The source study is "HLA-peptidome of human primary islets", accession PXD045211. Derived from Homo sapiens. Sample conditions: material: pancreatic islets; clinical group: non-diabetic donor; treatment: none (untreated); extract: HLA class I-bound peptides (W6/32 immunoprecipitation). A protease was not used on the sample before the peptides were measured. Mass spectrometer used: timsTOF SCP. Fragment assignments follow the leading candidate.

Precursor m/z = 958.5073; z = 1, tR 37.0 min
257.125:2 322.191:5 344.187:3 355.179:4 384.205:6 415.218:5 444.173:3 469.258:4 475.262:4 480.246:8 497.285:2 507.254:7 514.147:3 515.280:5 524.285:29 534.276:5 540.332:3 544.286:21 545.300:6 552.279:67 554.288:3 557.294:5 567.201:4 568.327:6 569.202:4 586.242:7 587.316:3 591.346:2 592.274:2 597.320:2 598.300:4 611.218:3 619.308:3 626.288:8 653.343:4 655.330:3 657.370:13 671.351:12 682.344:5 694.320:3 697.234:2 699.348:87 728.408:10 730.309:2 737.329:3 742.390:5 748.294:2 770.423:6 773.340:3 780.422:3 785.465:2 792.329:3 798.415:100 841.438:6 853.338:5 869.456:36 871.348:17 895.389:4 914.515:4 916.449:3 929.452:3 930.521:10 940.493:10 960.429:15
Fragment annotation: int. ALH at 322.191 | int. HFV at 384.205 | b4 at 415.218 | int. ALHF at 469.258 | int. LHFV at 497.285 | a5 at 524.285 | b5-H2O at 534.276 | y5 at 544.286 | b5 at 552.279 | y6 at 657.370 | a6 at 671.351 | b6 at 699.348 | y7 at 728.408 | a7 at 770.423 | b7 at 798.415 | b8 at 869.456 | parent-H2O at 940.493
Call: TEALHFVAA
Reliability: 0.99
Could also be: -
PTMs: none
Elemental formula: C44H67N11O13
Calculated mass: 957.4920 Da
Precursor error: +8.4 ppm
Explained intensity: 67%
Bonds covered: 7 of 8
Protein: Major centromere autoantigen B (CENPB, P07199)
Location: 362-370